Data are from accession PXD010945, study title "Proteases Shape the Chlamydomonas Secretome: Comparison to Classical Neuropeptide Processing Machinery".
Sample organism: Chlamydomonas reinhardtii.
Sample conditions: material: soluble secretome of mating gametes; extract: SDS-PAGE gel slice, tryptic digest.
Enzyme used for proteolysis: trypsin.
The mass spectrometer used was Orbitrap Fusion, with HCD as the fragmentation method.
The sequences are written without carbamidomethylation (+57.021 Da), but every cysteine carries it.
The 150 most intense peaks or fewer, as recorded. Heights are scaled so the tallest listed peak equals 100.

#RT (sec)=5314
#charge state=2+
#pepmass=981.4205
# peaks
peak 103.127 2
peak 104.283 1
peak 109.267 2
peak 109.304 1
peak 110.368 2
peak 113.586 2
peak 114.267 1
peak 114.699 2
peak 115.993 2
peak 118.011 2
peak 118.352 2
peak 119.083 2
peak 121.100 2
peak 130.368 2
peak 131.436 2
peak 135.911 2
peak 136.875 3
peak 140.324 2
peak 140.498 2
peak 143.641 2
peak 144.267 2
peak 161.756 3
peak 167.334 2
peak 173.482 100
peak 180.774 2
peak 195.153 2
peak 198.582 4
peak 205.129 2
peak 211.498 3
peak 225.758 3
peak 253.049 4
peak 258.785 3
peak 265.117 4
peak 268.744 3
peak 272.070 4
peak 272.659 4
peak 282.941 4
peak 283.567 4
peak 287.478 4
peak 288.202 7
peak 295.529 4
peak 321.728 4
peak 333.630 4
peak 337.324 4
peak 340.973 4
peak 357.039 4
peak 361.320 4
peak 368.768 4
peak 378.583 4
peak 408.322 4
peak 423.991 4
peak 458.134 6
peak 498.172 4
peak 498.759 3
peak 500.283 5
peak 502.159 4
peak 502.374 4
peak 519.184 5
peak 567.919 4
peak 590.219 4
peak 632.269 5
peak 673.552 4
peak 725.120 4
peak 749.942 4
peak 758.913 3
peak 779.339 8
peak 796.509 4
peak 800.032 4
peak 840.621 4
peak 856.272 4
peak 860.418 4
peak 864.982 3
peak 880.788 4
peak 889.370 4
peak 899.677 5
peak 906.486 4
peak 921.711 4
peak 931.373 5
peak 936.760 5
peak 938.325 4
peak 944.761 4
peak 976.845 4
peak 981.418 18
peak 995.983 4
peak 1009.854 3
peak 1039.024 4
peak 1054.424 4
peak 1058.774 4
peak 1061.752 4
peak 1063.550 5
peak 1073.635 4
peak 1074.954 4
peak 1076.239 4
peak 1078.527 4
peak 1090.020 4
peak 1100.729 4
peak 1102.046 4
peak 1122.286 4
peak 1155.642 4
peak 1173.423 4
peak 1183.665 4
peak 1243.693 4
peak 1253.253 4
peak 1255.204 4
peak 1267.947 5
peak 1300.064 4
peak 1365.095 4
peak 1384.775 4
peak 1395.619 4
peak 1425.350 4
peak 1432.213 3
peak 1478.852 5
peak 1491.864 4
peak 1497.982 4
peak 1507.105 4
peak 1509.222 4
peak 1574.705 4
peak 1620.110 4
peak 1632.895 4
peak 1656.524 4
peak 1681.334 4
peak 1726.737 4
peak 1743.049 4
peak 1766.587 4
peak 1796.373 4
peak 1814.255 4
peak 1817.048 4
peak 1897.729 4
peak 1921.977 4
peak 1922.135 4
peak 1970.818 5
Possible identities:
#1 (pyro)-QCADYYDPSHEIPDLR, 90%
Mods: cyclisation to pyroglutamate on the N-terminus
Monoisotopic mass: 1960.8261 Da
Error: +0.2 ppm
Backbone bonds with an ion: 5 of 15
Source protein: Sulfatase N-terminal domain-containing protein (CHLRE_04g226550v5, A0A2K3DUP3)
Location: 707-722
Protein's organism: Chlamydomonas reinhardtii
Order taken from the database: Q1-C2, A3-D4, Y5-D7, P8-I12, P13-D14, L15-R16
Interpreted peaks: 981.418 prec++, 288.202 y2, 458.134 b4, 500.283 y4, 1063.550 y9, 272.070 b2